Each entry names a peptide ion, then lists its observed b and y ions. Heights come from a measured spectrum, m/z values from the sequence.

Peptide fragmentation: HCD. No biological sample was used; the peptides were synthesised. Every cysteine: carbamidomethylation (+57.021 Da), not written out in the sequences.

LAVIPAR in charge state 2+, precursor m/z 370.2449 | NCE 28
175.119 ... 19 <y1>
185.128 ... 51 <b2>
228.650 ... 5 <y4++>
284.197 ... 17 <b3>
343.209 ... 69 <y3>
456.293 ... 45 <y4>
555.361 ... 100 <y5>
626.398 ... 47 <y6>

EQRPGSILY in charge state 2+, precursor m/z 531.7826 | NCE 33
182.081 ... 56 <y1>
258.108 ... 1 <b2>
295.165 ... 32 <y2>
328.162 ... 2 <b6++>
384.704 ... 6 <b7++>
414.210 ... 10 <b3>
441.246 ... 5 <b8++>
568.284 ... 2 <b5>
649.356 ... 2 <y6>
655.316 ... 32 <b6>
768.400 ... 100 <b7>
805.457 ... 7 <y7>
881.484 ... 35 <b8>

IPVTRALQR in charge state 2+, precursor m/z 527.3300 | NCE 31
175.119 ... 93 <y1>
211.144 ... 20 <b2>
303.178 ... 6 <y2>
310.213 ... 3 <b3>
319.703 ... 2 <b6++>
322.204 ... 2 <y5++>
372.727 ... 8 <y6++>
416.262 ... 6 <y3>
422.262 ... 3 <y7++>
470.788 ... 100 <y8++>
487.299 ... 28 <y4>
567.361 ... 8 <b5>
638.398 ... 9 <b6>
744.448 ... 4 <y6>
751.482 ... 11 <b7>
843.516 ... 7 <y7>
879.541 ... 62 <b8>
940.569 ... 4 <y8>

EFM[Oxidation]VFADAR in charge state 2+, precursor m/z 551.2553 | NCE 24
175.119 ... 3 <y1>
246.156 ... 30 <y2>
277.118 ... 6 <b2>
339.682 ... 1 <y6++>
361.183 ... 16 <y3>
413.200 ... 18 <y7++>
424.154 ... 13 <b3>
432.220 ... 41 <y4>
486.734 ... 5 <y8++>
523.222 ... 4 <b4>
579.289 ... 100 <y5>
670.291 ... 2 <b5>
678.357 ... 53 <y6>
741.328 ... 1 <b6>
825.392 ... 20 <y7>
856.355 ... 1 <b7>

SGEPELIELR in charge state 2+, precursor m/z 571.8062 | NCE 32
145.061 ... 24 <b2>
175.119 ... 9 <y1>
274.103 ... 14 <b3>
288.203 ... 28 <y2>
322.211 ... 1 <y5++>
371.156 ... 1 <b4>
417.246 ... 22 <y3>
435.258 ... 100 <y7++>
499.779 ... 1 <y8++>
500.199 ... 1 <b5>
530.330 ... 30 <y4>
613.283 ... 2 <b6>
643.414 ... 49 <y5>
726.367 ... 1 <b7>
772.456 ... 27 <y6>
869.509 ... 82 <y7>
998.552 ... 1 <y8>
1055.573 ... 1 <y9>

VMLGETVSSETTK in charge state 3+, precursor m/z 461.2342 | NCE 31
147.113 ... 29 <y1>
231.116 ... 49 <b2>
248.160 ... 19 <y2>
344.200 ... 13 <b3>
349.208 ... 22 <y3>
478.251 ... 9 <y4>
530.264 ... 19 <b5>
565.283 ... 12 <y5>
631.312 ... 10 <b6>
652.315 ... 100 <y6>
751.383 ... 24 <y7>
817.412 ... 4 <b8>
852.431 ... 21 <y8>
981.474 ... 4 <y9>
1038.495 ... 20 <y10>

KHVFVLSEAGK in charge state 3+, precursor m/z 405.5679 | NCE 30
147.113 ... 15 <y1>
204.134 ... 33 <y2>
246.127 ... 3 <y5++>
256.653 ... 4 <b4++>
266.161 ... 16 <b2>
275.171 ... 58 <y3>
302.669 ... 3 <y6++>
306.187 ... 4 <b5++>
362.729 ... 1 <b6++>
365.230 ... 24 <b3>
404.214 ... 17 <y4>
491.246 ... 100 <y5>
512.298 ... 33 <b4>
534.795 ... 1 <b10++>
604.330 ... 46 <y6>
611.366 ... 36 <b5>
703.398 ... 6 <y7>
724.450 ... 3 <b6>
811.482 ... 1 <b7>
850.467 ... 1 <y8>

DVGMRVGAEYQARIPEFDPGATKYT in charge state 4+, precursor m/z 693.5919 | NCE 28
120.066 ... 15 <y1>
215.103 ... 11 <b2>
272.124 ... 2 <b3>
283.129 ... 7 <y2>
369.195 ... 100 <y7++>
411.224 ... 4 <y3>
426.709 ... 5 <y8++>
512.271 ... 7 <y4>
583.309 ... 7 <y5>
640.330 ... 21 <y6>
717.351 ... 10 <b13++>
737.383 ... 56 <y7>
773.893 ... 15 <b14++>
783.402 ... 12 <y14++>
786.393 ... 6 <b8>
847.431 ... 7 <y15++>
853.088 ... 24 <y23+++>
886.941 ... 35 <b16++>
915.435 ... 12 <b9>
960.475 ... 13 <b17++>
1017.989 ... 77 <b18++>

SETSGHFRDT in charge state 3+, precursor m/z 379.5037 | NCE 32
120.066 ... 20 <y1>
217.082 ... 15 <b2>
338.164 ... 60 <y5++>
366.675 ... 45 <y6++>
391.194 ... 18 <y3>
410.191 ... 32 <y7++>
460.715 ... 15 <y8++>
538.262 ... 100 <y4>
675.321 ... 24 <y5>
732.342 ... 56 <y6>
819.374 ... 28 <y7>

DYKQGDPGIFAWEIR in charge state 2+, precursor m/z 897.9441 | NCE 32
175.119 ... 8 <y1>
288.203 ... 9 <y2>
407.193 ... 4 <b3>
417.246 ... 3 <y3>
535.251 ... 10 <b4>
592.273 ... 4 <b5>
603.325 ... 4 <y4>
674.362 ... 6 <y5>
707.299 ... 12 <b6>
758.899 ... 7 <y13++>
821.430 ... 10 <y6>
840.431 ... 3 <y14++>
934.515 ... 2 <y7>
974.458 ... 1 <b9>
991.536 ... 3 <y8>
1088.589 ... 100 <y9>
1203.616 ... 4 <y10>
1260.637 ... 18 <y11>
1388.696 ... 13 <y12>

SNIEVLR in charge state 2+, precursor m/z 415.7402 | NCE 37
175.119 ... 92 <y1>
202.082 ... 81 <b2>
288.203 ... 26 <y2>
315.166 ... 1 <b3>
387.271 ... 92 <y3>
516.314 ... 100 <y4>
629.398 ... 55 <y5>
743.441 ... 1 <y6>

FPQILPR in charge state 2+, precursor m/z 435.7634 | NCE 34
175.119 ... 17 <y1>
245.128 ... 7 <b2>
272.172 ... 25 <y2>
313.703 ... 3 <y5++>
362.229 ... 100 <y6++>
373.187 ... 6 <b3>
385.256 ... 28 <y3>
486.271 ... 2 <b4>
498.340 ... 74 <y4>
626.398 ... 90 <y5>
723.451 ... 24 <y6>

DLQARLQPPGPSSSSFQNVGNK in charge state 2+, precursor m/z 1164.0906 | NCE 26
147.113 ... 1 <y1>
261.156 ... 4 <y2>
318.177 ... 17 <y3>
357.177 ... 1 <b3>
417.246 ... 6 <y4>
531.289 ... 6 <y5>
584.315 ... 4 <b5>
659.347 ... 4 <y6>
697.399 ... 4 <b6>
825.458 ... 100 <b7>
893.448 ... 2 <y8>
922.510 ... 8 <b8>
950.487 ... 3 <y18++>
955.971 ... 2 <b18++>
980.480 ... 3 <y9>
986.006 ... 2 <y19++>
1005.506 ... 6 <b19++>
1050.035 ... 6 <y20++>
1067.512 ... 2 <y10>
1076.585 ... 6 <b10>
1106.577 ... 29 <y21++>
1251.596 ... 4 <y12>
1260.670 ... 3 <b12>
1308.618 ... 2 <y13>
1347.702 ... 4 <b13>
1405.671 ... 4 <y14>
1434.734 ... 4 <b14>
1502.723 ... 52 <y15>
1521.766 ... 3 <b15>
1668.834 ... 6 <b16>
1743.866 ... 2 <y17>
1796.893 ... 6 <b17>
1910.936 ... 2 <b18>

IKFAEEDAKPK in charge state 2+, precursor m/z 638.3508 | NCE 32
147.113 ... 3 <y1>
242.186 ... 34 <b2>
244.166 ... 51 <y2>
372.261 ... 8 <y3>
389.255 ... 19 <b3>
443.298 ... 18 <y4>
460.292 ... 3 <b4>
517.761 ... 7 <y9++>
558.325 ... 6 <y5>
565.298 ... 1 <b10++>
581.809 ... 50 <y10++>
589.334 ... 2 <b5>
687.367 ... 11 <y6>
718.377 ... 2 <b6>
816.410 ... 16 <y7>
833.404 ... 6 <b7>
887.447 ... 37 <y8>
904.441 ... 6 <b8>
1032.536 ... 11 <b9>
1034.515 ... 100 <y9>
1162.610 ... 3 <y10>